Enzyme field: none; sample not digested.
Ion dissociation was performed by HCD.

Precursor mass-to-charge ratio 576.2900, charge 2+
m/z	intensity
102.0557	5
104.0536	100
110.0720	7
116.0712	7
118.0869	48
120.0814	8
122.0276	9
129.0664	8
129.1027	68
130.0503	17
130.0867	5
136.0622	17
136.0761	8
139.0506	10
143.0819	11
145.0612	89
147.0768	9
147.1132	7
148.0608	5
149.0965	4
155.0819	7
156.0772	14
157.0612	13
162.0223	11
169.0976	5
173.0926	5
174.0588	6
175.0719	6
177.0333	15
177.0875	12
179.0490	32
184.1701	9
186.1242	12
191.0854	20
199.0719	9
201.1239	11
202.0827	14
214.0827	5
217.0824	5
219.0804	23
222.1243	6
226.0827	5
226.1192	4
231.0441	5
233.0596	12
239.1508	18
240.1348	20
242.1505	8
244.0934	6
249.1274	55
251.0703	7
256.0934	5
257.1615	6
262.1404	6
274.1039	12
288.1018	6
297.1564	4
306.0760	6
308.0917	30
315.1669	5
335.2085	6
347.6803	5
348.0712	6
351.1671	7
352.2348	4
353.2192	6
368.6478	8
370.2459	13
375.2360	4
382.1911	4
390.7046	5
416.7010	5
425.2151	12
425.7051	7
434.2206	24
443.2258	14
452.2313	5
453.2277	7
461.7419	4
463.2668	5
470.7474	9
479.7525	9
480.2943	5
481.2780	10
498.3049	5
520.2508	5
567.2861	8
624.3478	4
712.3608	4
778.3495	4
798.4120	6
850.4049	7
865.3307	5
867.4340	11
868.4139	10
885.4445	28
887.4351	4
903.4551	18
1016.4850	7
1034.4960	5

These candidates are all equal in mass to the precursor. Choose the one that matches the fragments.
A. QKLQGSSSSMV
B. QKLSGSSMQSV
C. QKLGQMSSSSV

(A)

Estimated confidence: near certain, 99%
Peak assignments: [(104.05, "imm(M)"), (118.09, "y1"), (239.15, "b2-H2O"), (240.13, "b2-NH3"), (249.13, "y2"), (257.16, "b2"), (352.23, "b3-H2O"), (353.22, "b3-NH3"), (370.25, "b3"), (443.23, "b9-H2O^2+"), (452.23, "b9^2+"), (480.29, "b4-H2O"), (481.28, "b4-NH3"), (498.30, "b4"), (567.29, "precursor-H2O^2+"), (624.35, "b6-H2O"), (712.36, "b7-NH3"), (798.41, "b8-H2O"), (885.44, "b9-H2O"), (903.46, "b9"), (1016.49, "b10-H2O"), (1034.50, "b10")]